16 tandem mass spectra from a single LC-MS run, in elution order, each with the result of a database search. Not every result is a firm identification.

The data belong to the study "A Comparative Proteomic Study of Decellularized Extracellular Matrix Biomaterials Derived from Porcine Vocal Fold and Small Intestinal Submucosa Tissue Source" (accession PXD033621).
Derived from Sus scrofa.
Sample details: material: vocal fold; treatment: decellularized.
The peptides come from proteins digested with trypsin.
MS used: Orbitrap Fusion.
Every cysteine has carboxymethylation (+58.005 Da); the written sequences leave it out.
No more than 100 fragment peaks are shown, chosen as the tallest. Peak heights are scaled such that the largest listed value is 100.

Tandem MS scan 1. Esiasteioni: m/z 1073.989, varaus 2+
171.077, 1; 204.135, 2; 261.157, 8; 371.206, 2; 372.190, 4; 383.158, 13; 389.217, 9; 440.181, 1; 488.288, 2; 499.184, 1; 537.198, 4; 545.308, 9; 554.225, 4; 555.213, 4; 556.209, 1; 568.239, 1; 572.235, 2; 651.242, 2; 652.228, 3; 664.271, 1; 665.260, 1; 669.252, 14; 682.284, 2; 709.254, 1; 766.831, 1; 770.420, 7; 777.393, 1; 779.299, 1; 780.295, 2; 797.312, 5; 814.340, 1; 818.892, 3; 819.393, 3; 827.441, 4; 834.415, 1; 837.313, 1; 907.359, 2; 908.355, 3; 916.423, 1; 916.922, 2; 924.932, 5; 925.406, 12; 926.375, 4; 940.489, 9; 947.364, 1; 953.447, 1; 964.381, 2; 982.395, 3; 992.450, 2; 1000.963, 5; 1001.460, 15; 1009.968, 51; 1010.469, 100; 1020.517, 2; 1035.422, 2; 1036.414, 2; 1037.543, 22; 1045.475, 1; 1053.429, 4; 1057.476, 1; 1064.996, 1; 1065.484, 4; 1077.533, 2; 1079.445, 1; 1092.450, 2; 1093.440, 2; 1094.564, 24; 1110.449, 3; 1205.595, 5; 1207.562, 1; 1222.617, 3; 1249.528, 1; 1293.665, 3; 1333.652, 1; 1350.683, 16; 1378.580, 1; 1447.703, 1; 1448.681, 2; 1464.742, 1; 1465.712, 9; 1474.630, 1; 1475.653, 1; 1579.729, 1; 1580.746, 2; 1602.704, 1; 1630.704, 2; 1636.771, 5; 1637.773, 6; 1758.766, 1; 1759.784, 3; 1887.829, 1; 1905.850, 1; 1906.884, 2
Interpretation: not identified

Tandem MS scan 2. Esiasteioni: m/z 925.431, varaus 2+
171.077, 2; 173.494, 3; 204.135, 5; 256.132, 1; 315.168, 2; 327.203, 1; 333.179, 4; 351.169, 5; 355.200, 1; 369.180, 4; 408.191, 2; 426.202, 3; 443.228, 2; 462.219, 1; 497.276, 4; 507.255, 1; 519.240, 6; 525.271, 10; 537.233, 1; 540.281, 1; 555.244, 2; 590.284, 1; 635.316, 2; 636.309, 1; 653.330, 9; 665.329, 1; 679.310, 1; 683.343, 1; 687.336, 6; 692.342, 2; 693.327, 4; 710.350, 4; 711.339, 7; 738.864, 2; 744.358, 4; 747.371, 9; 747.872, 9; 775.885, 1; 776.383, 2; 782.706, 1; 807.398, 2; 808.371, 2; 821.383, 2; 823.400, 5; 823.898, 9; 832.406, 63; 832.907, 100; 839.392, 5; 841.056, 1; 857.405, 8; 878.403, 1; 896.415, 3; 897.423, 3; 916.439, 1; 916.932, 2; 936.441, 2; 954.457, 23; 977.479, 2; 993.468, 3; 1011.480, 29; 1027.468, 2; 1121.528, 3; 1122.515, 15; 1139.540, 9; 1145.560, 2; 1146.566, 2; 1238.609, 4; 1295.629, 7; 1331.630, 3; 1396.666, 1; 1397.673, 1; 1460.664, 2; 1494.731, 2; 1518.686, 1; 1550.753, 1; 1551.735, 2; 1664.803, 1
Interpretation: not identified

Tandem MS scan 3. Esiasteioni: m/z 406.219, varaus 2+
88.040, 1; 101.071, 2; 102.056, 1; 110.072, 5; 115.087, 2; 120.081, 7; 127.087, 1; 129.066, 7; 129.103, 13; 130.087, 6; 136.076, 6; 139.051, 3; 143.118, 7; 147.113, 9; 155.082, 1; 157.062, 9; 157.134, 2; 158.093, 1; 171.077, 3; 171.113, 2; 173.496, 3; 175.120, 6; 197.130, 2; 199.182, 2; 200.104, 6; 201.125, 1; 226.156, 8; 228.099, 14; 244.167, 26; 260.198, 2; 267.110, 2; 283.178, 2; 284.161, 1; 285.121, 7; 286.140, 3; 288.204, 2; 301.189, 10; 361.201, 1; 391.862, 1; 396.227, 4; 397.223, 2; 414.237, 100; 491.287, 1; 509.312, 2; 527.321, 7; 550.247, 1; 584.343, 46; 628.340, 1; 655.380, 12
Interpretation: QDPGLGPK
P(correct): 0.40
Peak labels:
- y2, 244.17
- y1-18, 129.10
- y3, 301.19
- y1, 147.11
- y2-18, 226.16
- y1-17, 130.09
- a1, 101.07
- y3-18, 283.18
- y3-17, 284.16
- immonium D, 88.04

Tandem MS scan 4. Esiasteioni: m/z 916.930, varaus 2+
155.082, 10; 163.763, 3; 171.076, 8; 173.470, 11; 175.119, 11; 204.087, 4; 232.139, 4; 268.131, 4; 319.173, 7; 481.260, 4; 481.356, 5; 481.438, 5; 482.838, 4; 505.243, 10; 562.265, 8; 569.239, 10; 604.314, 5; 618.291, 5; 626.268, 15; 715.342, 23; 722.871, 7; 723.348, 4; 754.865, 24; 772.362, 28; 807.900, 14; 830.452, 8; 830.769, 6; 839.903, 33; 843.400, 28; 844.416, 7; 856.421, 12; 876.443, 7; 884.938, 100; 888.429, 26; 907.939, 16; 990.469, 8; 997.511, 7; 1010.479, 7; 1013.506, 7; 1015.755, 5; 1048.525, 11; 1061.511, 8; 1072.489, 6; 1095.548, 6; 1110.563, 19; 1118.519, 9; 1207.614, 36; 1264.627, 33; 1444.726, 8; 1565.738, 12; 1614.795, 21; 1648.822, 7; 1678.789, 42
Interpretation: no peptide assigned

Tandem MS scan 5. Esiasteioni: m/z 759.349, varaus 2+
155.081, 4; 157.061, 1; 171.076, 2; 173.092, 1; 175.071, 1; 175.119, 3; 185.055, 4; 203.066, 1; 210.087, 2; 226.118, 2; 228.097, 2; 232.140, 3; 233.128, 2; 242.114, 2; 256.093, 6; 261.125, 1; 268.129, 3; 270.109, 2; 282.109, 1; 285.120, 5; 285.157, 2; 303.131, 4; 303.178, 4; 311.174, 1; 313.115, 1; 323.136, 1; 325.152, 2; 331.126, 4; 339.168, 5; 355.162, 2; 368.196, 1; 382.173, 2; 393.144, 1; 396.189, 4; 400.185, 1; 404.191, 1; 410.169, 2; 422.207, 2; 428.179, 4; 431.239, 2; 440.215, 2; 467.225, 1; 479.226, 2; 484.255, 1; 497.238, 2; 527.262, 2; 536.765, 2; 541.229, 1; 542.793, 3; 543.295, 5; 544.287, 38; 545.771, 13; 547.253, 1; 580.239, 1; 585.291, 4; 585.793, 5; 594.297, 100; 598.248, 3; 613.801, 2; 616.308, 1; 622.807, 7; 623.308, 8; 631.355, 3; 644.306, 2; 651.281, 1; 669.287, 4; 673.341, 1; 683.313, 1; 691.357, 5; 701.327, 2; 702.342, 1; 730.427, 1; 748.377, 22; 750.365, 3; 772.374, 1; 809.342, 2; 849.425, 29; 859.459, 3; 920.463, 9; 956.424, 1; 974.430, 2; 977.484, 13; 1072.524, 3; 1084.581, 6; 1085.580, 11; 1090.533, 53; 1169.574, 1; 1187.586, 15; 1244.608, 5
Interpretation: not identified

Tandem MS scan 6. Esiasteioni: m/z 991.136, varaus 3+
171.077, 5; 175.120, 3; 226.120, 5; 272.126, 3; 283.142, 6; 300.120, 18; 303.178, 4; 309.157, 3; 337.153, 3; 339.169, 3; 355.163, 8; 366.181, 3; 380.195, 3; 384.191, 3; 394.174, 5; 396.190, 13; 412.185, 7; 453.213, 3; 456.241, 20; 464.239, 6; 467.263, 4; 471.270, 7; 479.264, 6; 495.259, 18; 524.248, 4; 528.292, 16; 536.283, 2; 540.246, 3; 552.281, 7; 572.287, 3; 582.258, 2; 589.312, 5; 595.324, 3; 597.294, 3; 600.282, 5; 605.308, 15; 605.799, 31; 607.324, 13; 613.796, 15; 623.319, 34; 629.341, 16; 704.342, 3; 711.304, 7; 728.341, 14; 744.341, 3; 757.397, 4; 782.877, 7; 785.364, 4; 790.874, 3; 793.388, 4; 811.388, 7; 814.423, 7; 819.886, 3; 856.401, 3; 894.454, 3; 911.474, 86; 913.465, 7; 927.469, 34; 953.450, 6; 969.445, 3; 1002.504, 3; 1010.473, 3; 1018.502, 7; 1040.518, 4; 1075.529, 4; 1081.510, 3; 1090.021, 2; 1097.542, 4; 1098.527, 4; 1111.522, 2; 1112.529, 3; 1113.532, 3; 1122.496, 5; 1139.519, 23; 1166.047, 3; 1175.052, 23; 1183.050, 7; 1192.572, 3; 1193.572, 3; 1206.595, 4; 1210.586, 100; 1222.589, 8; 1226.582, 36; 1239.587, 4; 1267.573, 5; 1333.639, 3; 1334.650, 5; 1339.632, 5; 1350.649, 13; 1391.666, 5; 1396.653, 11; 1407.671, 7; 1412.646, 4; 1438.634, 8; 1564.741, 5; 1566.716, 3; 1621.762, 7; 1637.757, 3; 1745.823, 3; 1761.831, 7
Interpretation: no confident match

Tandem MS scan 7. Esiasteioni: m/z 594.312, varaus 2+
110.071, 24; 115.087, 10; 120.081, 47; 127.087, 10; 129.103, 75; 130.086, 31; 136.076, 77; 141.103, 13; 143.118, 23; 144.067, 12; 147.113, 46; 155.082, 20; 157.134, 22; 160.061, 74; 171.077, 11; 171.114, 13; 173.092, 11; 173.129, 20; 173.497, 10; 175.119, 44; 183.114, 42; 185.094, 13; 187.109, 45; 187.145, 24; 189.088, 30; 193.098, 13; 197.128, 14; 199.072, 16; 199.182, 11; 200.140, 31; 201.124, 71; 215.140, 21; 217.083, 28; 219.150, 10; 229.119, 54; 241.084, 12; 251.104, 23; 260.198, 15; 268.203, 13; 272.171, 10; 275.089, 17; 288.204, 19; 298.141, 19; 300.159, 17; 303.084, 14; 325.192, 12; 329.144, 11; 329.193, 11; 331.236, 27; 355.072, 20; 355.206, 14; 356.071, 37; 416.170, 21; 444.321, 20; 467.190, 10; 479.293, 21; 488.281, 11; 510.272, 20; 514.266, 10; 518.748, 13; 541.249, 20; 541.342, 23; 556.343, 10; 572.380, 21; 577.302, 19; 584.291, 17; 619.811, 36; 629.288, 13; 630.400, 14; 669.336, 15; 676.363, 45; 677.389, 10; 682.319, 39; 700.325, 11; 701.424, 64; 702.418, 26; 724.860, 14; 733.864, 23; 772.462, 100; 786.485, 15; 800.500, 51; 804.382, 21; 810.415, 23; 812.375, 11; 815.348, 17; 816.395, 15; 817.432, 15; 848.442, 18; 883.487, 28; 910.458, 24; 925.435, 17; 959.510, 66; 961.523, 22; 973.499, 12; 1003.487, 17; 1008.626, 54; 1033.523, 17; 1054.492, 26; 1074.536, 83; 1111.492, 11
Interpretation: unidentified

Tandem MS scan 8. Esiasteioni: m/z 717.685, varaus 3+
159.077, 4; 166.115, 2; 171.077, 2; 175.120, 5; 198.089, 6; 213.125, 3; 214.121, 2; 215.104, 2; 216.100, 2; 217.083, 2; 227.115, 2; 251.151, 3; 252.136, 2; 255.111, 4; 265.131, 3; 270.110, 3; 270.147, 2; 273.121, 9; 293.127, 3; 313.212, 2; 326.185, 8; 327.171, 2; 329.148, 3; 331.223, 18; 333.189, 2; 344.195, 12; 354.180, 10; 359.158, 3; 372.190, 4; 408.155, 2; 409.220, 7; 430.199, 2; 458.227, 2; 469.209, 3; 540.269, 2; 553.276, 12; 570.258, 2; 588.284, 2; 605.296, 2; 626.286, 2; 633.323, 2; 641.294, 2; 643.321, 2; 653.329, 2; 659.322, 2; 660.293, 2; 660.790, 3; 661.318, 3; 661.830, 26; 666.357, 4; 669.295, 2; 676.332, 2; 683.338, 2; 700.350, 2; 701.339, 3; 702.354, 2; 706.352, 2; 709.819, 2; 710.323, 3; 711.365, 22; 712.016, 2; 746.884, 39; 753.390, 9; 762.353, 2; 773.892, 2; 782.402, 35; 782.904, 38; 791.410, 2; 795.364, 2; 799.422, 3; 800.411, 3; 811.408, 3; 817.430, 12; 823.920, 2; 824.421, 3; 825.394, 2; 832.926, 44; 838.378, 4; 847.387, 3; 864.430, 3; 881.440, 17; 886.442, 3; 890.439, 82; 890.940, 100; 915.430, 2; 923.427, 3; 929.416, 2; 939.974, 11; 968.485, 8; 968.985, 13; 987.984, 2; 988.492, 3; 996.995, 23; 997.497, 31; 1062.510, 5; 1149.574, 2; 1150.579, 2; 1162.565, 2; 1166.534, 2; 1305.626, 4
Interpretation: unknown

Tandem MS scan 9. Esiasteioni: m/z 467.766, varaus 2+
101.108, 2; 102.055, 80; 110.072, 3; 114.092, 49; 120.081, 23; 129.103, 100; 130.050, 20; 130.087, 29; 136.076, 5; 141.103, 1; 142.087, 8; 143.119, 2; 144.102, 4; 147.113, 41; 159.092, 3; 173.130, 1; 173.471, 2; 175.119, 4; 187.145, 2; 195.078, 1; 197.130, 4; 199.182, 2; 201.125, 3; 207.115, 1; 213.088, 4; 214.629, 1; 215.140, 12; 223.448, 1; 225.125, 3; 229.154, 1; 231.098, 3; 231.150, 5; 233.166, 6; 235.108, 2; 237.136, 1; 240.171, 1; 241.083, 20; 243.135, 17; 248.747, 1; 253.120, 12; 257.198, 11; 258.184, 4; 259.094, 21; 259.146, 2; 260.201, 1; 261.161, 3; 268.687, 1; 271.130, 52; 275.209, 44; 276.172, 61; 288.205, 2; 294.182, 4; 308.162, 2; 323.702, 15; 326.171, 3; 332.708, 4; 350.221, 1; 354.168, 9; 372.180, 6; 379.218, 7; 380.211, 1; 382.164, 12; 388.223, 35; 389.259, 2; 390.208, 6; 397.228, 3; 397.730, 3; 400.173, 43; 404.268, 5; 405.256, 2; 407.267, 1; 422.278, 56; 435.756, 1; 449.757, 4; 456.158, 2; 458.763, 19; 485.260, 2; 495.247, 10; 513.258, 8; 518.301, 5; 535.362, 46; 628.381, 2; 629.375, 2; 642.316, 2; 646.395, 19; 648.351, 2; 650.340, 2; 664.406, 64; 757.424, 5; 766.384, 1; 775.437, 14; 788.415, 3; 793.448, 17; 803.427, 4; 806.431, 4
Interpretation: no peptide assigned

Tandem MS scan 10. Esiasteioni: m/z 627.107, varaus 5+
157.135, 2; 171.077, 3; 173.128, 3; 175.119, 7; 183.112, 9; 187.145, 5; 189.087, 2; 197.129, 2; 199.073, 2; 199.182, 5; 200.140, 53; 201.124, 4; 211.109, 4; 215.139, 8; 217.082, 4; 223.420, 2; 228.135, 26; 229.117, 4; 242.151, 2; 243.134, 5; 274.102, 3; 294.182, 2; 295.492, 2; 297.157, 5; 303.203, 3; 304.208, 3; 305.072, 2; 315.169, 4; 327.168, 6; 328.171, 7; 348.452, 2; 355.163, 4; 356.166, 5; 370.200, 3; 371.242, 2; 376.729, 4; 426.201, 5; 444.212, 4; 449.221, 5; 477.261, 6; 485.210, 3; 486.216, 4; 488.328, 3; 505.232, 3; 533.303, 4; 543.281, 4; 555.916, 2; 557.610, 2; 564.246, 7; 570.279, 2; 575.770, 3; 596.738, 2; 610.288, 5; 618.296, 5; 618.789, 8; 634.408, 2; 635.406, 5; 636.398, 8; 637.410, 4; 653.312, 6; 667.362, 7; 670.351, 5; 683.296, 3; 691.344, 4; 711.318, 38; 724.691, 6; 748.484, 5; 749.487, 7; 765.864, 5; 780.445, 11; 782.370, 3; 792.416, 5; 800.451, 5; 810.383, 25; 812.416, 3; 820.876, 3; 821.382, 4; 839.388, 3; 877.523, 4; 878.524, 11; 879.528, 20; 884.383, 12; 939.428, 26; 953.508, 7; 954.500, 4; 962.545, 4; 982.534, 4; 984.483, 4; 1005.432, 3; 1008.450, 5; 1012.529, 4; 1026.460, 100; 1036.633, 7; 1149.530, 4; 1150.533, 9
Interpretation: unidentified
Seems to contain ions of: NLSEVFDCIR (2+), giving y1 175.12, b2 228.14, b3 315.17, b4 444.21, y3 449.22, b5 543.28, y4 564.25, y5 711.32, y6 810.38, y7 939.43, y8 1026.46

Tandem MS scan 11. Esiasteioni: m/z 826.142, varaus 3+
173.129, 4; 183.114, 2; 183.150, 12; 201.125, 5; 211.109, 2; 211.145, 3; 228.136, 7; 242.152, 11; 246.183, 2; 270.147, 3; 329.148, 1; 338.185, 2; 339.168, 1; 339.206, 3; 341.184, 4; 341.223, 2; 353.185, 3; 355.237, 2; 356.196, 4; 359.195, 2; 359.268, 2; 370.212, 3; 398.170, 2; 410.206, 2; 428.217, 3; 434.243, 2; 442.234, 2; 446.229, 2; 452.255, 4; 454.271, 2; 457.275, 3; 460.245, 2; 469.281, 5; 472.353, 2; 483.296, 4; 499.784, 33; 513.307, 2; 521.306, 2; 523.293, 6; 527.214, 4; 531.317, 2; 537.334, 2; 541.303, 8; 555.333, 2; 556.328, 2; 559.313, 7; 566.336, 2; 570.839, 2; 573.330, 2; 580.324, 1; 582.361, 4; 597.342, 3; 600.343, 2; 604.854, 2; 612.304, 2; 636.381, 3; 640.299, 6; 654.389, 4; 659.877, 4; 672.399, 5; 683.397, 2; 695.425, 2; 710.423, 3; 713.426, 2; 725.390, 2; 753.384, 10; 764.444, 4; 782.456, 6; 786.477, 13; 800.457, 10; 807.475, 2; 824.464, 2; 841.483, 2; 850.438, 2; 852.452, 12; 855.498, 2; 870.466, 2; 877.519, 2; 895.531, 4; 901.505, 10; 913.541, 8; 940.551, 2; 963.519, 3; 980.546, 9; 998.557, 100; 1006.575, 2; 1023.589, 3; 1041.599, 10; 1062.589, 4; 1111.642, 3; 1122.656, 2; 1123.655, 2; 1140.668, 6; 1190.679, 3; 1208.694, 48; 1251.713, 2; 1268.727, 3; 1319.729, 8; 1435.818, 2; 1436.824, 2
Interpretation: none found

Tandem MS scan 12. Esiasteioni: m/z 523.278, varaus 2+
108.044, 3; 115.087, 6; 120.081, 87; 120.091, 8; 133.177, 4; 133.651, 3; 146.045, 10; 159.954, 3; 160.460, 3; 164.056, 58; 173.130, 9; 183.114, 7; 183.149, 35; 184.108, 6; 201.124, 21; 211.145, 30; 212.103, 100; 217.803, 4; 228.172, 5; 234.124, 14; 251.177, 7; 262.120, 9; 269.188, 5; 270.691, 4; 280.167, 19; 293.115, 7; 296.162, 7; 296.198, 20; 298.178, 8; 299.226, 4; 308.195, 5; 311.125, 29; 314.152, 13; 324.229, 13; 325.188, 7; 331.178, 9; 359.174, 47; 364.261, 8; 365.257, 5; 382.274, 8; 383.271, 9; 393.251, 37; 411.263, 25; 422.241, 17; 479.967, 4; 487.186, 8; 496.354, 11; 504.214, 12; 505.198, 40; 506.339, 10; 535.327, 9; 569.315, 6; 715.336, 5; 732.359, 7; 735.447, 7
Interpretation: no confident match

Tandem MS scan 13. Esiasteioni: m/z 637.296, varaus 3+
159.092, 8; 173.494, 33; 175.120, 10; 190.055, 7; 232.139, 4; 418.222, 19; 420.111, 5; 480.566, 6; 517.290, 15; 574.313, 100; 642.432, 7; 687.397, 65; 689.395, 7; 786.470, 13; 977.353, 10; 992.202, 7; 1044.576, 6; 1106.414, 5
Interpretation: GANECDIESFVLGVWGR
P(correct): 0.99
Stretches of unproven order: G1-S9
Peak labels:
- y5, 574.31
- y6, 687.40
- y3, 418.22
- y4, 517.29
- y7, 786.47
- b9, 977.35
- y1, 175.12
- immonium W, 159.09
- b10-18, 1106.41
- y2, 232.14

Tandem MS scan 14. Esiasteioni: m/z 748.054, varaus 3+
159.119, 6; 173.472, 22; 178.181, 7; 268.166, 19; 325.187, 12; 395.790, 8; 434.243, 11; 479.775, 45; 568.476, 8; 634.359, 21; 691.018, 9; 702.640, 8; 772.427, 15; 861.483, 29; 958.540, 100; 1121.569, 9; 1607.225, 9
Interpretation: ATLVCLISDFYPGAVTVTWK
P(correct): 0.90
Stretches of unproven order: A1-I7, S8-F10, G13-V15, T16-V17, T18-K20
Peak labels:
- y9, 958.54
- y9(2+), 479.78
- y8, 861.48
- y5, 634.36
- b3-18, 268.17
- b7, 772.43
- PGAV internal, 325.19
- y3, 434.24
- b10, 1121.57

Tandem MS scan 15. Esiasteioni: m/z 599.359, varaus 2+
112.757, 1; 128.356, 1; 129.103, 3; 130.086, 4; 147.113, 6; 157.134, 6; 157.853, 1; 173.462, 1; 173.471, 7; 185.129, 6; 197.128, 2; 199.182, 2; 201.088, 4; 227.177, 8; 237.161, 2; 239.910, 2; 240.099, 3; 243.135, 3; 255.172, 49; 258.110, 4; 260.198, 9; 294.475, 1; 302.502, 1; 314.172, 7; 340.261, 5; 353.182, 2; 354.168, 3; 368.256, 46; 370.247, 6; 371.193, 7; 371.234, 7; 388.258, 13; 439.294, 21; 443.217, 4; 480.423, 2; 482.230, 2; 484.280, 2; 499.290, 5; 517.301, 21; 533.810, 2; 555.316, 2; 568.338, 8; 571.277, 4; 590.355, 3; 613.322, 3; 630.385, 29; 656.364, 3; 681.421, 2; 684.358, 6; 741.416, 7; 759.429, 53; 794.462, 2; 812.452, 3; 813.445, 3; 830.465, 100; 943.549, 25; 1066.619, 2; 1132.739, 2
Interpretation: no confident match

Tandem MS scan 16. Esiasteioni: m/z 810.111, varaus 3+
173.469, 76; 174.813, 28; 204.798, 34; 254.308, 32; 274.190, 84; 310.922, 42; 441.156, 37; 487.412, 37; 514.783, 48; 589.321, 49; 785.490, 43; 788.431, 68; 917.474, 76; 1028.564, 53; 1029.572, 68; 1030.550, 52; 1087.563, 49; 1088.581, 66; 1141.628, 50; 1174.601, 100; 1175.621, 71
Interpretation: FGAQLAQIQALISGIEAQLSDVR
P(correct): 0.90
Stretches of unproven order: F1-A10, A17-Q18, L19-D21, V22-R23
Peak labels:
- y11, 1174.60
- y2, 274.19
- y8, 917.47
- y7, 788.43
- b10, 1028.56
- y9, 1030.55
- b11, 1141.63
- y10, 1087.56
- y5, 589.32